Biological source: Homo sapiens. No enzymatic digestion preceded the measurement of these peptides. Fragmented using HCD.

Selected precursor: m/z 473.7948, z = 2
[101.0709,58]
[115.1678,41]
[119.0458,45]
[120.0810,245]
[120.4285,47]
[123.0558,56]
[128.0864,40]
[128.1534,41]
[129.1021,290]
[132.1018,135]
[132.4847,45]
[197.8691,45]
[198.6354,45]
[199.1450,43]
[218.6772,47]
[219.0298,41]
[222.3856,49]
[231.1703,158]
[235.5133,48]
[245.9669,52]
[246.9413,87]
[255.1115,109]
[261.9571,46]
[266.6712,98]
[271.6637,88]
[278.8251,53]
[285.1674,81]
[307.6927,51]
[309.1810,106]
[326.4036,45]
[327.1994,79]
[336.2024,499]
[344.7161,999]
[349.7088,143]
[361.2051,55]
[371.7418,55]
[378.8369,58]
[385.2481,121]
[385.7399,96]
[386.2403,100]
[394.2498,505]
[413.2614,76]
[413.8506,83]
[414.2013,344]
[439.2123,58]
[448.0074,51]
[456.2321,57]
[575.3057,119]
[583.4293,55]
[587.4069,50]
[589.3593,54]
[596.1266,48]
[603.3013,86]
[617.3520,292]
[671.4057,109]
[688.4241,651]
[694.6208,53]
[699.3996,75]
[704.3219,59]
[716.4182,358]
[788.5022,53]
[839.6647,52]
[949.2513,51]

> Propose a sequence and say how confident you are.
- QRKFGVVL, probability 0.95

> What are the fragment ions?
a1 at 101.0709; imm F at 120.0810; y1 at 132.1018; y2 at 231.1703; b4-H2O++ at 271.6637; b2 at 285.1674; b5++ at 309.1810; b6-H2O++ at 349.7088; b3 at 413.2614; a5 at 589.3593; b5 at 617.3520; a6 at 688.4241; b6-NH3 at 699.3996; b6 at 716.4182

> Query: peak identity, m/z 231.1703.
Peak at m/z 231.1703, assigned y2: the last 2 residues (VL), charge 1+.

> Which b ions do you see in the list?
b2, b3, b5 and b6.